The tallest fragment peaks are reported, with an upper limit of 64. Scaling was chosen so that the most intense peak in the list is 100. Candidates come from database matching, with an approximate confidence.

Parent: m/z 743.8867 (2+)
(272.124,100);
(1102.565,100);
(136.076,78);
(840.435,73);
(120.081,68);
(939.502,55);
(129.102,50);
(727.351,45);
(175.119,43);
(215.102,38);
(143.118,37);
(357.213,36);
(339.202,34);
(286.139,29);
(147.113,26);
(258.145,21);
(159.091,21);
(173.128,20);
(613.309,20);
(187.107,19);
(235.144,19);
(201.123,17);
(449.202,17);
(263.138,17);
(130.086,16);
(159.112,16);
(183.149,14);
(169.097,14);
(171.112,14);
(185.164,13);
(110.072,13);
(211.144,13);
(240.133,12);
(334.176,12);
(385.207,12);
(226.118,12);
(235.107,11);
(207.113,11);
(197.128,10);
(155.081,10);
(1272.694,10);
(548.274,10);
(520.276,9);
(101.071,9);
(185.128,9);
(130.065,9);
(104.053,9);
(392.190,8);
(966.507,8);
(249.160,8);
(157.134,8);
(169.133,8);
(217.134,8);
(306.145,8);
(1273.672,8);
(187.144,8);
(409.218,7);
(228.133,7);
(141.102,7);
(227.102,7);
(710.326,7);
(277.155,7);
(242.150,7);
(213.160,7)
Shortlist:
  VDGIYVINGFYAR (99%)
Modifications: none | Chemical formula: C70H103N17O19 | Matched intensity: 68% | Cleavages seen: 9 of 12 | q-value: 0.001 | Residues the ladder does not order: V1-D2, G9-F10, Y11-A12
Interpreted peaks:
(272.124,100) b3;
(1102.565,100) y9;
(136.076,78) Imm-Y;
(840.435,73) y7;
(120.081,68) Imm-F;
(939.502,55) y8;
(129.102,50) unassigned;
(727.351,45) y6;
(175.119,43) y1;
(215.102,38) b2;
(143.118,37) int. GI-CO;
(357.213,36) a4;
(339.202,34) unassigned;
(286.139,29) int. DGI;
(147.113,26) unassigned;
(258.145,21) unassigned;
(159.091,21) unassigned;
(173.128,20) unassigned;
(613.309,20) y5;
(187.107,19) a2;
(235.144,19) int. YV-CO;
(201.123,17) unassigned;
(449.202,17) int. DGIY;
(263.138,17) int. YV;
(130.086,16) unassigned;
(159.112,16) unassigned;
(183.149,14) unassigned;
(169.097,14) unassigned;
(171.112,14) int. GI;
(185.164,13) int. VI-CO;
(110.072,13) unassigned;
(211.144,13) unassigned;
(240.133,12) unassigned;
(334.176,12) int. GIY;
(385.207,12) b4;
(226.118,12) unassigned;
(235.107,11) int. YA;
(207.113,11) int. YA-CO;
(197.128,10) unassigned;
(155.081,10) unassigned;
(1272.694,10) unassigned;
(548.274,10) b5;
(520.276,9) a5;
(101.071,9) unassigned;
(185.128,9) unassigned;
(130.065,9) unassigned;
(104.053,9) unassigned;
(392.190,8) y3-NH3;
(966.507,8) unassigned;
(249.160,8) int. IY-CO;
(157.134,8) unassigned;
(169.133,8) unassigned;
(217.134,8) unassigned;
(306.145,8) unassigned;
(1273.672,8) unassigned;
(187.144,8) unassigned;
(409.218,7) y3;
(228.133,7) int. IN;
(141.102,7) unassigned;
(227.102,7) unassigned;
(710.326,7) y6-NH3;
(277.155,7) int. IY;
(242.150,7) unassigned;
(213.160,7) int. VI

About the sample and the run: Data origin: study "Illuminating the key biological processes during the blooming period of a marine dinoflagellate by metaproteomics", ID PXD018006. The sample originates from Prorocentrum donghaiense. Experimental condition: material: cells (field phytoplankton); setting: coastal sea, dinoflagellate bloom area; extract: tryptic peptides, high-pH reversed-phase fraction. Digestion: trypsin. Spectra were recorded on Q Exactive HF using HCD fragmentation.